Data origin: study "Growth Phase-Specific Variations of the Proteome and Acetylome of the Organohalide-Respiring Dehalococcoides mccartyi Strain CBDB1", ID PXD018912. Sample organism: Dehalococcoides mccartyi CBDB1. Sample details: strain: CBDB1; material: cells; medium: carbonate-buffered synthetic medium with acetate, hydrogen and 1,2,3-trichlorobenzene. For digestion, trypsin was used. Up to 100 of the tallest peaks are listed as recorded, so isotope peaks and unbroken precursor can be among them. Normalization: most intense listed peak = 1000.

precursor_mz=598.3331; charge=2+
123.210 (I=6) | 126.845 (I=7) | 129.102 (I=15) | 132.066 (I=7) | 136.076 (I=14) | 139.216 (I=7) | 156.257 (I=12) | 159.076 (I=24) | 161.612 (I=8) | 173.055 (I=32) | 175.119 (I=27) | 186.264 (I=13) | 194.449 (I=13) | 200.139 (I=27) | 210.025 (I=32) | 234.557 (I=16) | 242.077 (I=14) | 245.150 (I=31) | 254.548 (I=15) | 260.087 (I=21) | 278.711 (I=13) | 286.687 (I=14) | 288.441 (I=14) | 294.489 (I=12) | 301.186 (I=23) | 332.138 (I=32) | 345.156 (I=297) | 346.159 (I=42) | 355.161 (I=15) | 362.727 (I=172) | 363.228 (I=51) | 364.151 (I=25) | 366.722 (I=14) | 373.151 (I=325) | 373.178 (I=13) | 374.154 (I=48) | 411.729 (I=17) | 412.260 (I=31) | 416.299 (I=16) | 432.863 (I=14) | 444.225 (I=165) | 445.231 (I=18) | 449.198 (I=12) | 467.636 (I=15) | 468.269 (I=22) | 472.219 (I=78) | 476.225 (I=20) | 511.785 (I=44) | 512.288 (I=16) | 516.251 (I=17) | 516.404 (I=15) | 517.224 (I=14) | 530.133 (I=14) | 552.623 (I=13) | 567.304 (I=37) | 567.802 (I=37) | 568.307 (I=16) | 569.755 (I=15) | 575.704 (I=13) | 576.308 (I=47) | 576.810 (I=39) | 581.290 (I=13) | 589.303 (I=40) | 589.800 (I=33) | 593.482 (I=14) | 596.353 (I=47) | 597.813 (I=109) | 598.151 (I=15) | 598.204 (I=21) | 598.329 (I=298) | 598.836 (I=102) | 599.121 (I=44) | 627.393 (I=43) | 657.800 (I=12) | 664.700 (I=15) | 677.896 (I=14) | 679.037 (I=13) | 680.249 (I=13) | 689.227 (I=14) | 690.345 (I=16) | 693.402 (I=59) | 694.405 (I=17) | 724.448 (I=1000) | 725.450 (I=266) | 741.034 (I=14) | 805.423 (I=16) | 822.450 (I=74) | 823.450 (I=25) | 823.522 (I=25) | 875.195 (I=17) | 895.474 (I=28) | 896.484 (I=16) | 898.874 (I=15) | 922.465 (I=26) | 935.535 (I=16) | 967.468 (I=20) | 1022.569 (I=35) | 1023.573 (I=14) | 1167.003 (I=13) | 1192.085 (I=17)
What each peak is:
  129.102 y1-H2O
  301.186 y3
  345.156 a4
  346.159 a4 iso1
  362.727 y7++
  363.228 y7++ iso1
  373.151 b4
  374.154 b4 iso1
  412.260 y8++
  444.225 a5
  445.231 a5 iso1
  472.219 b5
  598.329 p++
  598.836 p++ iso1
  627.393 y6
  724.448 y7
  725.450 y7 iso1
  823.522 y8
  895.474 b9
  896.484 b9 iso1
Rank 1: [-17.0265]-QGGFVPGIRPGK (very likely)
Elemental formula: C55H86N16O14
Cleavages seen: 4 of 11
From protein: Protein translocase subunit SecY (secY, A0A916KLY8)
Position in protein: 352-363
Species: Dehalococcoides mccartyi
Neutral mass: 1194.652 Da
Order not shown by the fragments: Q1-F4, G7-R9, P10-K12